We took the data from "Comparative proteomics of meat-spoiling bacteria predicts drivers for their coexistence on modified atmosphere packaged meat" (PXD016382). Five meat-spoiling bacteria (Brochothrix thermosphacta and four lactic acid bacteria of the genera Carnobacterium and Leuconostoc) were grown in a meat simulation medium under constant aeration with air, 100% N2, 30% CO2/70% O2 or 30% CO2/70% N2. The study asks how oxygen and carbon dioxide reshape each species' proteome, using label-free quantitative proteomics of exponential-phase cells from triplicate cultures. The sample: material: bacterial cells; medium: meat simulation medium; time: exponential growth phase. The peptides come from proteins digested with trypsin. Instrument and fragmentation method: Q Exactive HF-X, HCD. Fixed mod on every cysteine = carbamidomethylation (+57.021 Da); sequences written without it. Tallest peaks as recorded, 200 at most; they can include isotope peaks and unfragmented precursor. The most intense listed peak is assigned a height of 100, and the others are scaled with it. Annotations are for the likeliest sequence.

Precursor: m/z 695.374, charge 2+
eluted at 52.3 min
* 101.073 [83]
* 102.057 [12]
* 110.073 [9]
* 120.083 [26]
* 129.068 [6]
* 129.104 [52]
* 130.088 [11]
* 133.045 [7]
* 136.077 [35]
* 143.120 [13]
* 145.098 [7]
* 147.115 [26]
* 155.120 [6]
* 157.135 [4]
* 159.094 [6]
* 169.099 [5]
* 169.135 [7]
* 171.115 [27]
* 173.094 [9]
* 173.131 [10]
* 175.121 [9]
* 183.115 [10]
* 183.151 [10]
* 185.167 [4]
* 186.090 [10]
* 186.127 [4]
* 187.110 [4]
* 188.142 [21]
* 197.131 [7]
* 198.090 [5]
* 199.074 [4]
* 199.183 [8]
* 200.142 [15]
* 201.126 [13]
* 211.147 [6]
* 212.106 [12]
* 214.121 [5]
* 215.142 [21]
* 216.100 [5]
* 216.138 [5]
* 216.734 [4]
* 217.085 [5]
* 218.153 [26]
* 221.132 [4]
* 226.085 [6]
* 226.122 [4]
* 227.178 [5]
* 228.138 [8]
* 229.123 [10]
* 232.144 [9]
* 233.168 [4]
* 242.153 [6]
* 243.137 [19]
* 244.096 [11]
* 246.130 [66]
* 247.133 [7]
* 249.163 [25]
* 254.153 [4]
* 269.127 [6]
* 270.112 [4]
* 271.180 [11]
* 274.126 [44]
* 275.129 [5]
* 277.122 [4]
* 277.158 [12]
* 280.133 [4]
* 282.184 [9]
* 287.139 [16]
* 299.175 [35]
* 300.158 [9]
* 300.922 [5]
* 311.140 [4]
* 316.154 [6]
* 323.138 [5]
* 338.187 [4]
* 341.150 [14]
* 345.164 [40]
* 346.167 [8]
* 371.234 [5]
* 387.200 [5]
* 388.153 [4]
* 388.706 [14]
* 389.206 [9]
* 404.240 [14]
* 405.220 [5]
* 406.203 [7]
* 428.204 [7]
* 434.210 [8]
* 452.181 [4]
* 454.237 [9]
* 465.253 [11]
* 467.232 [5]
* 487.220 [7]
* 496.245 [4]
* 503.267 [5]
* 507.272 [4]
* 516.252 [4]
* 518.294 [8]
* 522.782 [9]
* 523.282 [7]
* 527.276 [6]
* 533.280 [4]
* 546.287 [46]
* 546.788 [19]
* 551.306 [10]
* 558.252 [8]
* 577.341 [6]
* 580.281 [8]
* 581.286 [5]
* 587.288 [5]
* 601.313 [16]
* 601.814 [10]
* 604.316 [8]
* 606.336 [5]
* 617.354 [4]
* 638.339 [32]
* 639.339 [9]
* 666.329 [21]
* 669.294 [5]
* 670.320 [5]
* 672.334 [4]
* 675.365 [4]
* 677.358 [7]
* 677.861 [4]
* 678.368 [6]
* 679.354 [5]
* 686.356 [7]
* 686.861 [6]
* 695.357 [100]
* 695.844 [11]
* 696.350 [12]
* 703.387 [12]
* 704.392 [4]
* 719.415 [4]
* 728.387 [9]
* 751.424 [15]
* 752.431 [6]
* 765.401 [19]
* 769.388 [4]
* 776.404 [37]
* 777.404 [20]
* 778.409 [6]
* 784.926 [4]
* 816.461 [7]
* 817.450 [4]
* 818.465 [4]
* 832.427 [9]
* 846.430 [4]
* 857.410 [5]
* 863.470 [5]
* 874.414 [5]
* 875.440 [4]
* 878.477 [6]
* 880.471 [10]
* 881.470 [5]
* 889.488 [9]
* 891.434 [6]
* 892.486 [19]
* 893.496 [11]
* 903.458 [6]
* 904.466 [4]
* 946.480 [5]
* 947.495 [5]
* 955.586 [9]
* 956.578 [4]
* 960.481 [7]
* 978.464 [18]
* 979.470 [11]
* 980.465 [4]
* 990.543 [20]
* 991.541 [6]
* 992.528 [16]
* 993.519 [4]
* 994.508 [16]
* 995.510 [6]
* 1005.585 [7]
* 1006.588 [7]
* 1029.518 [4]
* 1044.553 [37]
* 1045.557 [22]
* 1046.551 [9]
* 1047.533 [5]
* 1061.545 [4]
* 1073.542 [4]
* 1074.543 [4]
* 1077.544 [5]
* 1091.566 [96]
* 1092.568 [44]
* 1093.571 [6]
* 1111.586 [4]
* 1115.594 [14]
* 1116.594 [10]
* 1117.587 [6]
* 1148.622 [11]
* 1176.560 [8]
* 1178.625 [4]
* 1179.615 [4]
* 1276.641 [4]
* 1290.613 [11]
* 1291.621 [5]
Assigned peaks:
* 147.115 = y1
* 218.153 = y2
* 551.306 = y4
* 638.339 = y5
* 751.424 = y6
* 880.471 = y7
* 994.508 = y8
* 1091.566 = y9
* 546.287 = y9++
* 1276.641 = y11
* 171.115 = b2
* 299.175 = b3
* 129.104 = y1-H2O
* 130.088 = y1-NH3
* 200.142 = y2-H2O
* 201.126 = y2-NH3
* 1074.543 = y9-NH3
* 601.313 = y10-H2O++
* 143.120 = a2
* 271.180 = a3
* 323.138 = int. PNE-H2O
* 341.150 = int. PNE
* 454.237 = int. PNEI
* 101.073 = Imm-Q
* 102.057 = Imm-E
* 120.083 = Imm-F
* 159.094 = Imm-W
* 546.788 = y9++ iso1
* 601.814 = y10-H2O++ iso1
* 639.339 = y5 iso1
* 752.431 = y6 iso1
* 881.470 = y7 iso1
* 995.510 = y8 iso1
* 1092.568 = y9 iso1
* 1093.571 = y9 iso2
Candidates, best first:
1) LGQPNEISFWAK (99%)
Mods: none | Chemical formula: C65H96N16O18 | Matched intensity: 32% | Bond coverage: 10 of 11 | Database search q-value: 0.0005 | Protein match: 3-oxoacyl-ACP reductase (CKN69_12485, A0A7Z8CWL8) | Taxon: Carnobacterium divergens | Order not fixed by the main ion series: F9-W10